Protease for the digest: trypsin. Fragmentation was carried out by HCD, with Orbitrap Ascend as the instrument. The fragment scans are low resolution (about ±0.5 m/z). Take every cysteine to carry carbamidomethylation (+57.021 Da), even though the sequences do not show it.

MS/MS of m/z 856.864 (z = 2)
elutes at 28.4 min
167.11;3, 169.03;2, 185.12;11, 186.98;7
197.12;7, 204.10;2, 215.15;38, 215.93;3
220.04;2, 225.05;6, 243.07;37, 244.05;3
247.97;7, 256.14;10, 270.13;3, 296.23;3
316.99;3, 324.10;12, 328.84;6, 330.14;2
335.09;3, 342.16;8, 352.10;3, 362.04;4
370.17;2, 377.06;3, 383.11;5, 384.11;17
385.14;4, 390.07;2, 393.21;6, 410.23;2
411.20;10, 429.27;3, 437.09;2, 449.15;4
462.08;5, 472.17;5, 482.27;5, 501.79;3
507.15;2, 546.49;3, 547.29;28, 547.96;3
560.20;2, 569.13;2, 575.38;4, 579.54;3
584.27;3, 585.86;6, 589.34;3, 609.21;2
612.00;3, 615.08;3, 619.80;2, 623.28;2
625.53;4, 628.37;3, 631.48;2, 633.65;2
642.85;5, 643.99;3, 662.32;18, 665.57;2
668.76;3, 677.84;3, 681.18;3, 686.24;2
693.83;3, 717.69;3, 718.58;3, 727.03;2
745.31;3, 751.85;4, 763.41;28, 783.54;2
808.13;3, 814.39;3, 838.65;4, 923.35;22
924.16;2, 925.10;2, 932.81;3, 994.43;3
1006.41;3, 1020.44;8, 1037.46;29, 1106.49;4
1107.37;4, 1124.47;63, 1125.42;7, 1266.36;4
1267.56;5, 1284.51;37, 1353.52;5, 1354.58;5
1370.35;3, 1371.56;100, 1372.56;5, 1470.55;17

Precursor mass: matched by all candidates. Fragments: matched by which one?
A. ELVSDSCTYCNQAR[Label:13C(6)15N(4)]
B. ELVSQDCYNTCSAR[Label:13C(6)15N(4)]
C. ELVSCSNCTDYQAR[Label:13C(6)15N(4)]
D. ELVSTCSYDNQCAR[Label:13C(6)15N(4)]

C
Tally of matched b and y ions: 13 for A, 12 for B, 19 for C and 10 for D.

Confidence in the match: very high, 99%
Ions assigned: {"y1+": 185.12, "y2+": 256.14, "y3+": 384.11, "y4+": 547.29, "y5+": 662.32, "y6+": 763.41, "y7+": 923.35, "y8+": 1037.46, "y9+": 1124.47, "y10+": 1284.51, "y11+": 1371.56, "y12+": 1470.55, "b2+": 243.07, "b3+": 342.16, "b4+": 429.27, "b5+": 589.34, "y1-H2O+": 167.11, "y6-H2O+": 745.31, "y8-NH3+": 1020.44, "y9-H2O+": 1106.49, "y10-NH3+": 1267.56, "y11-H2O+": 1353.52, "y11-NH3+": 1354.58, "b2-H2O+": 225.05, "b3-H2O+": 324.10, "b4-H2O+": 411.20, "a2+": 215.15, "y3+ M+1": 385.14, "y7+ M+1": 924.16, "y9+ M+1": 1125.42, "y11+ M+1": 1372.56}